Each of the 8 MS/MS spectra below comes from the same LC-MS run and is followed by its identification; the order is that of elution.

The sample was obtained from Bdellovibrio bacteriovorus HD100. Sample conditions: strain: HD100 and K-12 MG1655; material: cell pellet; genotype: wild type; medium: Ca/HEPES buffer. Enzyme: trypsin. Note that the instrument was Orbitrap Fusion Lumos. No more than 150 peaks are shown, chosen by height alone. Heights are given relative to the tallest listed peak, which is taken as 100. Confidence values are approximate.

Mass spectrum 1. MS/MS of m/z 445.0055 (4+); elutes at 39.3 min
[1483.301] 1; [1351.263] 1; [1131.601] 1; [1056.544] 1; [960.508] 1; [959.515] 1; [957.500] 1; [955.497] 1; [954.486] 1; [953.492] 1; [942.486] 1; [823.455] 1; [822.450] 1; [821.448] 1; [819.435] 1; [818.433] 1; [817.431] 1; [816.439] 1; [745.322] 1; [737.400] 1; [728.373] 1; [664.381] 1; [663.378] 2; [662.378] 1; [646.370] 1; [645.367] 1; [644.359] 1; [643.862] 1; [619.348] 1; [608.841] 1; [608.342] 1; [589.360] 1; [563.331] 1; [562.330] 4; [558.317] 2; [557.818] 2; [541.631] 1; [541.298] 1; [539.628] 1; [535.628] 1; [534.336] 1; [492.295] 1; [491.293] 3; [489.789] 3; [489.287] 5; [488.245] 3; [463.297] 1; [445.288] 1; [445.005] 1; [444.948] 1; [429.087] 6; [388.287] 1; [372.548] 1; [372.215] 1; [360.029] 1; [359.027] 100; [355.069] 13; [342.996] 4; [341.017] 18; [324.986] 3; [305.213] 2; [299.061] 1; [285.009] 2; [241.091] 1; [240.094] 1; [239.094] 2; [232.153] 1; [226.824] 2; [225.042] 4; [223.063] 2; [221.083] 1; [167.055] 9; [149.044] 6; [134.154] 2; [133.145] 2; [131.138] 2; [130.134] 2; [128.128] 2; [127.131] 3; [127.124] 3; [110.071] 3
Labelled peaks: y6 2+ at 489.287; b2 at 562.330; H immonium at 110.071; y4 at 488.245; b1 at 491.293; y6 2+ 13C at 489.789; reporter at 127.124; reporter at 127.131; y7 2+ at 557.818; b3 at 663.378; reporter at 134.154; reporter at 128.128; reporter at 130.134; reporter at 131.138; reporter at 133.145; y7 2+ 13C at 558.317; tag ion at 305.213; y9 2+ at 643.862; y7 3+ at 372.215; b3-H2O at 645.367; y8 2+ at 608.342; y7 3+ 13C at 372.548; prec 4+ at 445.005; a1 at 463.297; b3 13C at 664.381; b1 13C at 492.295; y9 2+ 13C at 644.359; b2 13C at 563.331; y8 2+ 13C at 608.841; a2 at 534.336; b3-H2O 13C at 646.370
Top hit: [+304.2071]-WATHGK[+304.2071]PSER - 90%
Chemical formula: C67[13C]14H127N19[15N]4O21
Calculated mass: 1775.9928 Da
Cleavages seen: 5 of 9
Precursor neutral mass: 1775.993 Da
Stretches of unproven order: G5-K6, P7-R10

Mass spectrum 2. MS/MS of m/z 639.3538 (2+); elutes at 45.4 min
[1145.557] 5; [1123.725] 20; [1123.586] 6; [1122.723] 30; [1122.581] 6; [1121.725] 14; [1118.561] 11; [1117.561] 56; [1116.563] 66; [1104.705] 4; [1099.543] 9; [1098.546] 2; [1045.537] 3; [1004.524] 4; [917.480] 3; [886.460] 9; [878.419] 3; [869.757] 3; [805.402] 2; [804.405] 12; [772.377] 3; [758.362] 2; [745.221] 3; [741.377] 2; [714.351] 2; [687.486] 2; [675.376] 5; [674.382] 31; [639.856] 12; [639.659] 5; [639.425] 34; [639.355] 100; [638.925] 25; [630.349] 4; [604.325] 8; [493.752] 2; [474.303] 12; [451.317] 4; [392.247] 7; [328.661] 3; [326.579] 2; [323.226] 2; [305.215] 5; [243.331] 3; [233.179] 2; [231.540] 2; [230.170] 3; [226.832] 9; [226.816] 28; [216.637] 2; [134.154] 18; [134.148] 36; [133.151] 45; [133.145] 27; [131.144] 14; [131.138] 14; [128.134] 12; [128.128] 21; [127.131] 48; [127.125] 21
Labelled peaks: prec 2+ at 639.355; reporter at 127.131; reporter at 133.151; reporter at 134.148; y6 at 674.382; reporter at 133.145; reporter at 127.125; reporter at 128.128; reporter at 134.154; reporter at 131.144; reporter at 131.138; b5 at 804.405; y4 at 474.303; prec 2+ 13C at 639.856; reporter at 128.134; y8 at 886.460; b3 at 604.325; b1 at 392.247; tag ion at 305.215; prec-H2O 2+ at 630.349; b7 at 1004.524; b6 at 917.480; y7-NH3 at 772.377; b5 13C at 805.402
Top hit: [+304.2071]-SPDAEISVR - 99%
Chemical formula: C48[13C]7H93N13[15N]2O19
Calculated mass: 1276.6948 Da
Cleavages seen: 5 of 8
Precursor neutral mass: 1276.693 Da
Stretches of unproven order: P2-D3, A4-E5, V8-R9

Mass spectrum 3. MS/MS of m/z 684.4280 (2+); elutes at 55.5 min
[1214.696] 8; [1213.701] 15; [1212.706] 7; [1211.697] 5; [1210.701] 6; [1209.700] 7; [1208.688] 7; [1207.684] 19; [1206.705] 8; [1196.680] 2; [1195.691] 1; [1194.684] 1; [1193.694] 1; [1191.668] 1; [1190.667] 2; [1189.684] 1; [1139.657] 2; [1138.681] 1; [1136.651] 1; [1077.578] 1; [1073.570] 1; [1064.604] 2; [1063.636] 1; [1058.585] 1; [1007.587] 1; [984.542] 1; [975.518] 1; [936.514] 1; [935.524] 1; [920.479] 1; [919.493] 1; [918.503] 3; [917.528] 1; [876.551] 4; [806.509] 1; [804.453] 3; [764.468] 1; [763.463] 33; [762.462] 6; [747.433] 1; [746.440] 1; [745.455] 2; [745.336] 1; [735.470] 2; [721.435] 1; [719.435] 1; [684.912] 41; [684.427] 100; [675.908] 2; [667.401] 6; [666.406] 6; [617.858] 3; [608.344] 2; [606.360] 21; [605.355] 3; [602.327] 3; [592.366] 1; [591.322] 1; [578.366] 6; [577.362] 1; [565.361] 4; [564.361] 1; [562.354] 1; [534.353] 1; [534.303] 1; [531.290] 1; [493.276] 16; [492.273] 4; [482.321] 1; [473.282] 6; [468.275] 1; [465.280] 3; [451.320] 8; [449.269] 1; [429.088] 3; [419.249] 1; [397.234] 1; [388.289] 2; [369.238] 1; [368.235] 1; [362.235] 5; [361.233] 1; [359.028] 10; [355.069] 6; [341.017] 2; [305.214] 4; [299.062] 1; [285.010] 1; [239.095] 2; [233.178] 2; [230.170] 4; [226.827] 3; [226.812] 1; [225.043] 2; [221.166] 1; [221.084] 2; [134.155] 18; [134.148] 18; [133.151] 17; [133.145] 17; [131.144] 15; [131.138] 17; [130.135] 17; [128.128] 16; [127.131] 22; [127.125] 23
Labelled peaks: prec 2+ at 684.427; reporter at 127.125; reporter at 127.131; reporter at 134.148; reporter at 134.155; reporter at 130.135; reporter at 133.145; reporter at 131.138; reporter at 133.151; reporter at 128.128; reporter at 131.144; y1 at 451.320; b1 at 362.235; tag ion at 305.214; b6 at 804.453; prec-NH3 2+ at 675.908; y4 at 735.470; b3 at 562.354; b7 at 917.528; y5 at 806.509; y4 2+ at 368.235; b2 at 449.269; b5 at 747.433; a3 at 534.353; a5 at 719.435
Top hit: [+304.2071]-GSLANGLK[+304.2071] - 90%
Chemical formula: C48[13C]14H108N12[15N]4O17
Calculated mass: 1366.8429 Da
Cleavages seen: 7 of 7
Precursor neutral mass: 1366.841 Da
Stretches of unproven order: none
Looks chimeric with: [+304.2071]-GMLPTNK[+304.2071], 2+, precursor 684.91. Ions: b2 at 493.276; y2 at 565.361; b3 at 606.360; y3 at 666.406; y4 at 763.463; y5 at 876.551; b6 at 918.503; y6 at 1007.587

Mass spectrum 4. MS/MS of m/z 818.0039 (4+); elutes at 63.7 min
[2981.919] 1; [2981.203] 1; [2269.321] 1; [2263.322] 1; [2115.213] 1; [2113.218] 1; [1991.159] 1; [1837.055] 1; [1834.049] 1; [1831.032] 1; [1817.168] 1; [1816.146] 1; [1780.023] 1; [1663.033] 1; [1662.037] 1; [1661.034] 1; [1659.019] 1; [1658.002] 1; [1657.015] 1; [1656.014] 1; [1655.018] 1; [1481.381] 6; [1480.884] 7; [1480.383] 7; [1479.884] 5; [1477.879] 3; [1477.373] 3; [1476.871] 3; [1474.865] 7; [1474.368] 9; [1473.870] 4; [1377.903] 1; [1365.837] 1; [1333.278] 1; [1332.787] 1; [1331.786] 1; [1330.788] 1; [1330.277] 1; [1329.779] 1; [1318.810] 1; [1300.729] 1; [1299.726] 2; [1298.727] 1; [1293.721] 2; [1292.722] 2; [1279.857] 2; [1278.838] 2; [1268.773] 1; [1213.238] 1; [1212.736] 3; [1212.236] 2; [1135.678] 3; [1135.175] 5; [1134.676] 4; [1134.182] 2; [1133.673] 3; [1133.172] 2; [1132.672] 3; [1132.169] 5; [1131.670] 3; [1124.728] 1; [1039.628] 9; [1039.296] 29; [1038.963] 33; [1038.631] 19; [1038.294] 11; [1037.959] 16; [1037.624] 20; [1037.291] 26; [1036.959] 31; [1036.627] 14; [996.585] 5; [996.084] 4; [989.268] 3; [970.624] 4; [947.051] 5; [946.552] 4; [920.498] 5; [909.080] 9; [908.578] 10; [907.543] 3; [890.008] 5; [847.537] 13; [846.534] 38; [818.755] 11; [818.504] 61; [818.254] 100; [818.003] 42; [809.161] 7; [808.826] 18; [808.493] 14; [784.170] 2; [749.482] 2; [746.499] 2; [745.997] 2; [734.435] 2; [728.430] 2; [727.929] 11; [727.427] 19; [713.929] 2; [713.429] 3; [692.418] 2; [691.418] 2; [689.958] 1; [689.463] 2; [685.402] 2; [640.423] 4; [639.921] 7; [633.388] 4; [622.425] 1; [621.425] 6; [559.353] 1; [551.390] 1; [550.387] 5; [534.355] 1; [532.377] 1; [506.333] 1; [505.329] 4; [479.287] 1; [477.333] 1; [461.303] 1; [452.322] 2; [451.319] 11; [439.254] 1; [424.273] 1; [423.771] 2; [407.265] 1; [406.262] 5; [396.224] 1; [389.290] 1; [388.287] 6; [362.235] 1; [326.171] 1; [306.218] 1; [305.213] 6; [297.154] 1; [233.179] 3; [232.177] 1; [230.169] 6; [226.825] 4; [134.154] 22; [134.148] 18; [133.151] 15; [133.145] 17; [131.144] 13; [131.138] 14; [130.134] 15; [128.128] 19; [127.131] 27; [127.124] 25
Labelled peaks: prec 4+ 13C at 818.254; prec 4+ 13C2 at 818.504; prec 4+ at 818.003; y5 at 846.534; reporter at 127.131; reporter at 127.124; reporter at 134.154; b8 2+ at 727.427; reporter at 128.128; reporter at 134.148; b14 3+ 13C at 808.826; reporter at 133.145; reporter at 133.151; reporter at 130.134; reporter at 131.138; b14 3+ at 808.493; reporter at 131.144; y5 13C at 847.537; prec 4+ 13C3 at 818.755; b8 2+ 13C at 727.929; y1 at 451.319; y11 2+ at 908.578; y11 2+ 13C at 909.080; b14 3+ 13C2 at 809.161; y6 2+ at 639.921; tag ion at 305.213; y3 at 621.425; b6 at 920.498; b1 at 406.262; b11 2+ at 890.008; b12 2+ 13C at 947.051; b13 2+ 13C at 996.585; y2 at 550.387; internal PVELVK[+304.2071] at 970.624; b12 2+ at 946.552; b13 2+ at 996.084; b3 at 633.388; b2 at 505.329; y6 2+ 13C at 640.423; b14 2+ 13C at 1212.736; y8 2+ at 745.997; b4 at 734.435; y6 at 1278.838; b8 2+ 13C2 at 728.430; b14 2+ at 1212.236; y8 2+ 13C at 746.499; y4 at 749.482; y5 2+ at 423.771; y1 13C at 452.322; y12 2+ at 1124.728; y3 13C at 622.425; b14 2+ 13C2 at 1213.238; internal PVEL at 439.254; y2 13C at 551.390; y11 at 1816.146; y7 at 1377.903; internal PVE at 326.171; b13 at 1991.159; y2-H2O at 532.377; b2 13C at 506.333; a2 at 477.333; internal TK[+304.2071] at 534.355; internal PQAV at 396.224; b1 13C at 407.265; y16 2+ at 1318.810; internal PQA at 297.154; y5 2+ 13C at 424.273; tag ion 13C at 306.218
Top hit: [+304.2071]-TVQTGETK[+304.2071]PVELVK[+304.2071]PQAVK[+304.2071] - 99%
Chemical formula: C123[13C]28H258N28[15N]8O41
Calculated mass: 3267.9912 Da
Cleavages seen: 15 of 18
Precursor neutral mass: 3267.986 Da
Stretches of unproven order: G5-E6, P9-E11

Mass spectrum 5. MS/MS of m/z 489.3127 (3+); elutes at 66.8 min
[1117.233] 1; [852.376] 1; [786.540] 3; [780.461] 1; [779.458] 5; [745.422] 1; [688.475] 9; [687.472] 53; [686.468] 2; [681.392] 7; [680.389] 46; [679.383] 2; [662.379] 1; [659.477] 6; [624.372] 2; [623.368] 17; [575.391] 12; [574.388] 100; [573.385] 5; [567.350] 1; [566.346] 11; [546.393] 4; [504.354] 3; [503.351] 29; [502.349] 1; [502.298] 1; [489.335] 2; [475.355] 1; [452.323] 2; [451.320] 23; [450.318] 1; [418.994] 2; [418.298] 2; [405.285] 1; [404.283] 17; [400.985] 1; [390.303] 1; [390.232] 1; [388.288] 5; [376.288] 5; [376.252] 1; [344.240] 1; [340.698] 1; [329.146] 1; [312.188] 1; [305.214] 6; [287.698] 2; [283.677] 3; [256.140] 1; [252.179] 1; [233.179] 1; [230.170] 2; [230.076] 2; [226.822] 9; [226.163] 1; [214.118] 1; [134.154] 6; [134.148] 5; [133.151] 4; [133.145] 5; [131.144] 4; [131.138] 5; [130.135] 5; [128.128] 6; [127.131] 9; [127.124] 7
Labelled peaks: b3 at 574.388; b4 at 687.472; y4 at 680.389; b2 at 503.351; y1 at 451.320; b1 at 404.283; y3 at 623.368; b3 13C at 575.391; y2 at 566.346; reporter at 127.131; b4 13C at 688.475; reporter at 127.124; y4 13C at 681.392; reporter at 128.128; a4 at 659.477; reporter at 134.154; tag ion at 305.214; reporter at 131.138; y5 at 779.458; a1 at 376.288; reporter at 130.135; reporter at 133.145; reporter at 134.148; reporter at 131.144; a3 at 546.393; reporter at 133.151; y2 2+ at 283.677; b2 13C at 504.354; b5 at 786.540; y1 13C at 452.323; y3 13C at 624.372; internal GGD at 230.076; y5 13C at 780.461; y2 13C at 567.350; b1 13C at 405.285; y4-H2O at 662.379; a2 at 475.355; internal VGGD at 329.146; y4 2+ at 340.698; y5 2+ at 390.232; internal VGG at 214.118; y3 2+ at 312.188; y1 2+ at 226.163
Top hit: [+304.2071]-VVAIVGGDK[+304.2071] - 99%
Chemical formula: C54[13C]14H118N12[15N]4O18
Calculated mass: 1464.9161 Da
Cleavages seen: 8 of 8
Precursor neutral mass: 1464.916 Da
Stretches of unproven order: none

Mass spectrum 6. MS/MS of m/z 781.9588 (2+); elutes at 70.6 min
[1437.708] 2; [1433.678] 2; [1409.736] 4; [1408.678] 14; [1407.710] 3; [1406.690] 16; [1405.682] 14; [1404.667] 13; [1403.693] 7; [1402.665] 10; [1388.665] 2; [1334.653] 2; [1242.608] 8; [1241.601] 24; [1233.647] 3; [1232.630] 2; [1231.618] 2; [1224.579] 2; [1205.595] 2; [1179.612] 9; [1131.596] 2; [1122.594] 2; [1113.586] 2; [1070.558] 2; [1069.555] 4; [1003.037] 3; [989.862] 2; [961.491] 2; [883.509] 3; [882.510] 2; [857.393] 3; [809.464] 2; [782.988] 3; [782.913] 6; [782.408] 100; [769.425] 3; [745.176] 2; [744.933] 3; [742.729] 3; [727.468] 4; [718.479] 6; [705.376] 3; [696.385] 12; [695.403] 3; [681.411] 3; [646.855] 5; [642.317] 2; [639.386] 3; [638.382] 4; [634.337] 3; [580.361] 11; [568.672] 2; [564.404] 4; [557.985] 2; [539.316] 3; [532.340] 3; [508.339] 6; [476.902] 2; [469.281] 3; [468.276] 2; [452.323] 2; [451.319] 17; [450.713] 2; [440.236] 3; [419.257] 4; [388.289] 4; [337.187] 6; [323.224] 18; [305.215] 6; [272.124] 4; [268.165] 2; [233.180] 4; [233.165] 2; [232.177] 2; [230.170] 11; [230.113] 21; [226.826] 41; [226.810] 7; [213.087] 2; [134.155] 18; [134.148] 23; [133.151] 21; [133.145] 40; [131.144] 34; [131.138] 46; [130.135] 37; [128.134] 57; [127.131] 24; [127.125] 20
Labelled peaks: reporter at 128.134; reporter at 131.138; reporter at 133.145; reporter at 130.135; reporter at 131.144; reporter at 127.131; reporter at 134.148; reporter at 133.151; reporter at 127.125; reporter at 134.155; y1 at 451.319; y2 at 580.361; tag ion at 305.215; b3 at 638.382; y3 at 681.411; b2 at 539.316; b4 at 769.425; b3 13C at 639.386; b1 at 468.276; b5 at 882.510; y1 13C at 452.323
Top hit: [+304.2071]-YAVMLTEK[+304.2071] - 90%
Chemical formula: C59[13C]14H121N11[15N]4O19S
Calculated mass: 1561.9035 Da
Cleavages seen: 7 of 7
Precursor neutral mass: 1561.903 Da
Stretches of unproven order: none

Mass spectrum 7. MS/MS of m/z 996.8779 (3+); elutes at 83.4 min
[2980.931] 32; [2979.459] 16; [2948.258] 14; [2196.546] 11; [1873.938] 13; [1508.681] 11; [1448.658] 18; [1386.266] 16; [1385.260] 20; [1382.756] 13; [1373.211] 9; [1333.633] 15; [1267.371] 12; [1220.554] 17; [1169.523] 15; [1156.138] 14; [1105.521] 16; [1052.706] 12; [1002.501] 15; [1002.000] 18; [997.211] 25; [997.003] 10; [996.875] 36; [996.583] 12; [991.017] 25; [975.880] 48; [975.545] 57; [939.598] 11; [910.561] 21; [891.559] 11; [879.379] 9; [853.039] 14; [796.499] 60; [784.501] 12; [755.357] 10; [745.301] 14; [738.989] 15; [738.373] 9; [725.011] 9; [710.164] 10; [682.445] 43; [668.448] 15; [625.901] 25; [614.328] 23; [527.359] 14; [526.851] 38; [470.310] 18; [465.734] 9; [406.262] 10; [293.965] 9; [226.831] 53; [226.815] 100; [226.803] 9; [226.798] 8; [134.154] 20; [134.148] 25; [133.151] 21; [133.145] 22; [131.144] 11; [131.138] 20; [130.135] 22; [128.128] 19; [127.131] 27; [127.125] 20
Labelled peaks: b9 2+ at 796.499; prec-CH4SO 3+ at 975.545; prec-CH4SO 3+ 13C at 975.880; b7 2+ at 682.445; b4 2+ at 526.851; prec 3+ at 996.875; reporter at 127.131; prec 3+ 13C at 997.211; reporter at 134.148; b6 2+ at 625.901; y6-CH4SO at 614.328; reporter at 133.145; reporter at 130.135; reporter at 133.151; b11 2+ at 910.561; reporter at 131.138; reporter at 134.154; reporter at 127.125; reporter at 128.128; y14-CH4SO at 1448.658; b3 2+ at 470.310; y12-CH4SO at 1220.554; y11-CH4SO at 1105.521; b8 2+ at 738.989; y13-CH4SO at 1333.633; y11 at 1169.523; b10 2+ at 853.039; b16 2+ at 1156.138; b4 at 1052.706; reporter at 131.144; b3 at 939.598; b1 at 406.262
Top hit: [+304.2071]-TTK[+304.2071]LPTIIDIDTGFGEPM[+15.9949]SATR - 90%
Chemical formula: C119[13C]14H220N28[15N]4O42S
Calculated mass: 2987.6135 Da
Cleavages seen: 10 of 21
Precursor neutral mass: 2987.612 Da
Stretches of unproven order: T2-K3, P5-T6, T12-E16, P17-R22

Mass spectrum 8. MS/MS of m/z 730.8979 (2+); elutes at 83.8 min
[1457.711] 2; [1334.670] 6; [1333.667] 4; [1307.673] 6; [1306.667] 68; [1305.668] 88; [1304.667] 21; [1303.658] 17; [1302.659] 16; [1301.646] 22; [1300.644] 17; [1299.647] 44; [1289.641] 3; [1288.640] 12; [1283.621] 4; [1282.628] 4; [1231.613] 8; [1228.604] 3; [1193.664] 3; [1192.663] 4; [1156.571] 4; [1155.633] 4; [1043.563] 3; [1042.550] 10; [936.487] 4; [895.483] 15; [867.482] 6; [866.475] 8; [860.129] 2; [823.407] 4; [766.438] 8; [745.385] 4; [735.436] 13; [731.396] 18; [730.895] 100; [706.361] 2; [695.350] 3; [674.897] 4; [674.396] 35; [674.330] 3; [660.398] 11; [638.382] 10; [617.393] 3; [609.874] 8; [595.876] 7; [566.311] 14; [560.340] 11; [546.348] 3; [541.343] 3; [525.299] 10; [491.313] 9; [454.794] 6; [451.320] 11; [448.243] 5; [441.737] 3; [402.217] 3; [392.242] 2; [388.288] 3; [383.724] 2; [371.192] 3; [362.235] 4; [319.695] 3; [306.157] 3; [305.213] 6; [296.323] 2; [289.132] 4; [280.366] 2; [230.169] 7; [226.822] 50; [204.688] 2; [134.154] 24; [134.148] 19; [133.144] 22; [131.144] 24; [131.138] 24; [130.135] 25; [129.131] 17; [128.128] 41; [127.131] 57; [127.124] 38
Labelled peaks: prec 2+ at 730.895; reporter at 127.131; reporter at 128.128; reporter at 127.124; reporter at 130.135; reporter at 134.154; reporter at 131.144; reporter at 131.138; reporter at 133.144; reporter at 134.148; prec 2+ 13C at 731.396; reporter at 129.131; b5 at 895.483; y4 at 566.311; b3 at 638.382; b6 at 1042.550; b2 at 525.299; b4 at 766.438; tag ion at 305.213; a5 at 867.482; b7 at 1155.633; y6 at 823.407; b1 at 362.235; y2-NH3 at 289.132; y7 at 936.487; y5 at 695.350; y2 at 306.157; y3-NH3 at 402.217
Top hit: [+304.2071]-GYIQEFLMR - 99%
Chemical formula: C61[13C]7H106N14[15N]2O17S
Calculated mass: 1459.7818 Da
Cleavages seen: 7 of 8
Precursor neutral mass: 1459.781 Da
Stretches of unproven order: M8-R9